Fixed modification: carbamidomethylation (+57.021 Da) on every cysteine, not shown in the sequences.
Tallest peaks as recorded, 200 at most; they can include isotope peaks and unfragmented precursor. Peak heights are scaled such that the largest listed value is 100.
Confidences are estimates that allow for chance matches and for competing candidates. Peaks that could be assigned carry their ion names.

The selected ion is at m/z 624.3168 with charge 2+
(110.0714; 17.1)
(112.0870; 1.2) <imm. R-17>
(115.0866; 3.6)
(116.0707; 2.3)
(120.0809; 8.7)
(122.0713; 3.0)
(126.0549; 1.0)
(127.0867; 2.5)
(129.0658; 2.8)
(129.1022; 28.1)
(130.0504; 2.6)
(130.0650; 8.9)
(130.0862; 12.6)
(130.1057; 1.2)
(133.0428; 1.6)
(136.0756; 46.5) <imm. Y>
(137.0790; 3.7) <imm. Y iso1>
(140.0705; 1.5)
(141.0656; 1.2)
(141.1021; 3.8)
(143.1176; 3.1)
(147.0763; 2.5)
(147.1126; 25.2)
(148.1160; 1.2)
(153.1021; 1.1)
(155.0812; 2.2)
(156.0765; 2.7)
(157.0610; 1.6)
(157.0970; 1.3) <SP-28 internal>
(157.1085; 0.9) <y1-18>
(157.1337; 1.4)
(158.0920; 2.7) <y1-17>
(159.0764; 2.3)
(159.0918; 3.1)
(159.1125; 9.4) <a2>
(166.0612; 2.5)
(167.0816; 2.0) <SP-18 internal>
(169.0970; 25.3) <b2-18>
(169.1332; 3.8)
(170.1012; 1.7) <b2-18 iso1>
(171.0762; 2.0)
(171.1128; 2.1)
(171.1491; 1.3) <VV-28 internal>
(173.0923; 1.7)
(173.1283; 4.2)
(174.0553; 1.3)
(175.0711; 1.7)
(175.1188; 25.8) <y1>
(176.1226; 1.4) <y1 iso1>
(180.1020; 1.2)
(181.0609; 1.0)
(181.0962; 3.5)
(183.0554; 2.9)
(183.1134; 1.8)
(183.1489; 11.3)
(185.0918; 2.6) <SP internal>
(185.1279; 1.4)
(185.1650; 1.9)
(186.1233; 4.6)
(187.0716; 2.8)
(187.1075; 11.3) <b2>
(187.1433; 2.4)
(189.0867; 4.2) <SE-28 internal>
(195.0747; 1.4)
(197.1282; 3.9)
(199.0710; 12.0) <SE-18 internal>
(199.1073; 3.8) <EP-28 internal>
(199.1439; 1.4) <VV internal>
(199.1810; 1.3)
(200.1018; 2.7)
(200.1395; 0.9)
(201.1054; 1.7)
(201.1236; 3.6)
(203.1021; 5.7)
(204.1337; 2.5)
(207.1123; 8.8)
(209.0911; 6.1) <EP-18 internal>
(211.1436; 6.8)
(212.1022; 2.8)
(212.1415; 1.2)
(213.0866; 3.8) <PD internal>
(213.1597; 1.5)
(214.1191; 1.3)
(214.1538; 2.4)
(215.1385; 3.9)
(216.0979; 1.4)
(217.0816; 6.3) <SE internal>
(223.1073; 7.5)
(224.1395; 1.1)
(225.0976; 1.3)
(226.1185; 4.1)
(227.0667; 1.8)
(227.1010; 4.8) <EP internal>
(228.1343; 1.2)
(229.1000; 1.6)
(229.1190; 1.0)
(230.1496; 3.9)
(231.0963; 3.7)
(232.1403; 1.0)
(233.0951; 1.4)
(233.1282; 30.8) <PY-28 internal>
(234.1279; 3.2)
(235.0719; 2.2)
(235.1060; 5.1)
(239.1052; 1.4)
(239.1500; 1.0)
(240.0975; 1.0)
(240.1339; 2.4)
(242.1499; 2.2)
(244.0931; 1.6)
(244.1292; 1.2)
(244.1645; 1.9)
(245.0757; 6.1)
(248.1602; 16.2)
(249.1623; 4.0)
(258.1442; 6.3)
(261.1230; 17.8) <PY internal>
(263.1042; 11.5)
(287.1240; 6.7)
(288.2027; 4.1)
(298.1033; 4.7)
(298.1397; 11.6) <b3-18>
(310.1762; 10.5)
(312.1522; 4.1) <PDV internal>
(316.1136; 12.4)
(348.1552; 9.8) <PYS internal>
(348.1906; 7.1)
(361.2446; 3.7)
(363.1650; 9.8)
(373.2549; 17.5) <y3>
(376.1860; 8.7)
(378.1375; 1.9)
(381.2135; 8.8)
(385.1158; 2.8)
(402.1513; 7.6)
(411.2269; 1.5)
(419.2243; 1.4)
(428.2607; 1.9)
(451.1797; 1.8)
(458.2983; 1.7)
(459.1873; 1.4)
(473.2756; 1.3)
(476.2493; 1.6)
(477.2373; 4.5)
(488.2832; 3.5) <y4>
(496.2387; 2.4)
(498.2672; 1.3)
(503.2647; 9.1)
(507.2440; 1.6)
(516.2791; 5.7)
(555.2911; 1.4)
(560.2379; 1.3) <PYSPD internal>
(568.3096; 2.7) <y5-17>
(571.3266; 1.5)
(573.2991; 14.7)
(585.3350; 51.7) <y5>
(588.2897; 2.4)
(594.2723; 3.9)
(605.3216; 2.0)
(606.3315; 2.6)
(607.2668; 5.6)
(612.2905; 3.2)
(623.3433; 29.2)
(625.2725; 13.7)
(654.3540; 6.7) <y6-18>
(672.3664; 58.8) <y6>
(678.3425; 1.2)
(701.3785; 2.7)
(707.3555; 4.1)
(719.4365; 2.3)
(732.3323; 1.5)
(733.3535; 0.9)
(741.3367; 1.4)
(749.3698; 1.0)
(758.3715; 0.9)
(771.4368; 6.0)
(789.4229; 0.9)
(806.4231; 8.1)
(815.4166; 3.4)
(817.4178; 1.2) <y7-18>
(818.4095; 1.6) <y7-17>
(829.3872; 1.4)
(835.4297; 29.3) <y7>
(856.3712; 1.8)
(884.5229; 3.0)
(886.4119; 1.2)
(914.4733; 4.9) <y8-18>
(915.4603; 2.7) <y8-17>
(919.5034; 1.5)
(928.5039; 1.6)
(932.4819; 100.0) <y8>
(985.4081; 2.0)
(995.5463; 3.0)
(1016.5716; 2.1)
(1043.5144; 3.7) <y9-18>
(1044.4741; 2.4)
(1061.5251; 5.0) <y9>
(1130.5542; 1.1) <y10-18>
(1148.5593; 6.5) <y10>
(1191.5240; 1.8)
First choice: VSEPYSPDVVR
Certainty: 99%
Molecular formula: C55H86N14O19
Calculated monoisotopic mass: 1246.6194 Da
Precursor error: -0.3 ppm
Cleavages seen: 9 of 10
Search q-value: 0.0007
Observed mass: 1246.619 Da

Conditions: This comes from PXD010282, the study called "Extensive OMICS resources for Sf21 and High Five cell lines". Organisms in this study: Spodoptera frugiperda and Trichoplusia ni. Sample details: strain: Sf21; material: cells; extract: tryptic peptides, high pH reversed-phase prefractionated; method: MaxQuant Andromeda peak list, HCD FTMS. Proteolysis: trypsin. Peaks come from MaxQuant's processed lists, in which most multiply charged fragments are given as 1+.